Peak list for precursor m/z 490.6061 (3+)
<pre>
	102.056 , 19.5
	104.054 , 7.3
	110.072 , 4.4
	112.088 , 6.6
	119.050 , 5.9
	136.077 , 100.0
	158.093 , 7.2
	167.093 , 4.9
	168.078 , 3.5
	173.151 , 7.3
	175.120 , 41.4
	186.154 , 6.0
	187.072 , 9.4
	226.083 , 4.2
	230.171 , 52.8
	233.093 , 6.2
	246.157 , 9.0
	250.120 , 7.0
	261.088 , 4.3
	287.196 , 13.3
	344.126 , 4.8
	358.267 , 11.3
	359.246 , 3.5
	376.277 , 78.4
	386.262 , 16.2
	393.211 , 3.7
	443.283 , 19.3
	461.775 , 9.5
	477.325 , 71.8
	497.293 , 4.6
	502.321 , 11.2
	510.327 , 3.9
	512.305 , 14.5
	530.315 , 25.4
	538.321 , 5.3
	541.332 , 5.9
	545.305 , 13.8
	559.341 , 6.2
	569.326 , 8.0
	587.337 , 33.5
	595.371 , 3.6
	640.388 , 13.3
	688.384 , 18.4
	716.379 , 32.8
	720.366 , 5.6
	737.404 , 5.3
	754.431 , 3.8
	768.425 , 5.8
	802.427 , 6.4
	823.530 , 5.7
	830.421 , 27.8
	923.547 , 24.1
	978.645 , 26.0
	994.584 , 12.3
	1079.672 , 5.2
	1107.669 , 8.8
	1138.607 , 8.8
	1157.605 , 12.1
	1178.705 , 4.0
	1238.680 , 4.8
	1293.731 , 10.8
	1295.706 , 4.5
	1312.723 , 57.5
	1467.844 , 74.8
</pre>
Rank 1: (+229.16)-GVGSGENYTK(+229.16) [very strong, 99%]
Theoretical neutral mass: 1468.7928 Da
Backbone bonds with an ion: 9 of 9
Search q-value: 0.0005
Source protein: Electron transfer flavoprotein subunit alpha (fixB, Q0KDF9)
Location: 203-212
Species: Cupriavidus necator
Peak labels: {"136.077": "imm(Y)", "376.277": "y1", "477.325": "y2", "230.171": "cleaved tag", "587.337": "b5", "716.379": "b6", "830.421": "b7", "530.315": "b4", "102.056": "imm(E)", "443.283": "b3", "688.384": "a6", "386.262": "b2", "512.305": "b4-H2O", "640.388": "y3", "287.196": "b1", "358.267": "a2", "502.321": "a4", "187.072": "internal GE", "569.326": "b5-H2O", "802.427": "a7", "559.341": "a5", "737.404": "y4-NH3", "754.431": "y4"}

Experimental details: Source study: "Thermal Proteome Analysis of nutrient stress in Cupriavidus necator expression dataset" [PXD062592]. This one is from Cupriavidus necator H16. Sample details: strain: H16; material: cells. Digestion enzyme: trypsin. The peptides were measured on Q Exactive. Charge deconvolution was applied to those fragments whose charge was readable.